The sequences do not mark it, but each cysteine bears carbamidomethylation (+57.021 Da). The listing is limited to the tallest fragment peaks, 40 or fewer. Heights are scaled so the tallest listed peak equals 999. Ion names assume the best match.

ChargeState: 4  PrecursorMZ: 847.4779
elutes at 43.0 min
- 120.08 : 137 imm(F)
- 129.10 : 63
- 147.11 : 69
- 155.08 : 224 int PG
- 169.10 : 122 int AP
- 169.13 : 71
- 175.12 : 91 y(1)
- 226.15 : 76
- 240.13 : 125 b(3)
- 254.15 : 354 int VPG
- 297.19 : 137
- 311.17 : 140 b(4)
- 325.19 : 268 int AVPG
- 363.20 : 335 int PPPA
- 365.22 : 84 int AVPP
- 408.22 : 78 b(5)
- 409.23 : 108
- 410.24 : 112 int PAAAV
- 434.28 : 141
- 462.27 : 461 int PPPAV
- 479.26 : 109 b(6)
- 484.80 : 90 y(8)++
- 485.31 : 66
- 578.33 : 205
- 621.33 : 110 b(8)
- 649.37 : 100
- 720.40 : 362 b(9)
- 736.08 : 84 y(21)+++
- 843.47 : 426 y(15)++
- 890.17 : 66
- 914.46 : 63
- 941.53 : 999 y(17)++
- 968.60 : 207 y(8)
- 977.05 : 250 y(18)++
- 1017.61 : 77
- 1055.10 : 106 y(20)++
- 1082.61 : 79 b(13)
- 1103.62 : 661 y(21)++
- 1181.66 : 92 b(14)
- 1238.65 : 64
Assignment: AAPAPAAAVPPPAVPGVAPVPTGVFTDIPISNIRR, good
PTMs: none | Mass error: -1.5 ppm | Cleavages seen: 14 of 34 | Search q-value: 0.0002

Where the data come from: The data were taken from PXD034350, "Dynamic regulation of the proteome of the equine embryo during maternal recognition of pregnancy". The sample comes from Equus caballus. Embryo samples concentrated on 10K Amicon filters, short SDS-PAGE, in-gel reduction, alkylation, LysC and trypsin digestion; nano-LC on a 50 cm C18 EasySpray column coupled to a Q Exactive HF-X, data-dependent acquisition, MaxQuant analysis. Experimental condition: material: embryo (conceptus). Protease: trypsin. Fragmentation type: HCD.